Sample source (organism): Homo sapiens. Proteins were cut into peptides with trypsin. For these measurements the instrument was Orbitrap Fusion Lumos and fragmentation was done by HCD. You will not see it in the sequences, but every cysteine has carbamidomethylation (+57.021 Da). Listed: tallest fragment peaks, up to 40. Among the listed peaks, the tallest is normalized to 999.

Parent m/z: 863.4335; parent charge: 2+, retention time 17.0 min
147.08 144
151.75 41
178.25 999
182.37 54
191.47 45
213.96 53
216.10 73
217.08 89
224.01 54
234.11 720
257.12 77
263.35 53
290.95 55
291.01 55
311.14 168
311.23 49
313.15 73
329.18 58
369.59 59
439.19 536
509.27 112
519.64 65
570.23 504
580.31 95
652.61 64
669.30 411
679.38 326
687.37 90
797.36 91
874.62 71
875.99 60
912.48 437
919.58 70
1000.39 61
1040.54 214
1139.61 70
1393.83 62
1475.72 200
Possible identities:
1. QAQQMVQPQSPVAVSQ | fairly high, 90%
Formula: C72H120N22O25S | Calculated mass: 1724.8516 Da | Precursor mass error: +0.5 ppm | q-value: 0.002 | Protein match: Fibronectin (FN1, P02751) | Location: 32-47 | Taxon: Homo sapiens | Measured neutral mass: 1724.852 Da | Termini: one end was not made by the enzyme | Order not fixed by the main ion series: Q1-M5, P8-Q9, S10-V14
Peak annotations: [(147.08, "y1"), (216.10, "y2-H2O"), (217.08, "y2-NH3"), (234.11, "y2"), (257.12, "int QQ"), (311.14, "b3-NH3"), (313.15, "int PQS"), (439.19, "b4-NH3"), (509.27, "int PQSPV"), (570.23, "b5-NH3"), (580.31, "int PQSPVA"), (669.30, "b6-NH3"), (687.37, "y7"), (797.36, "b7-NH3"), (912.48, "y9"), (1040.54, "y10"), (1139.61, "y11"), (1475.72, "b14-NH3")]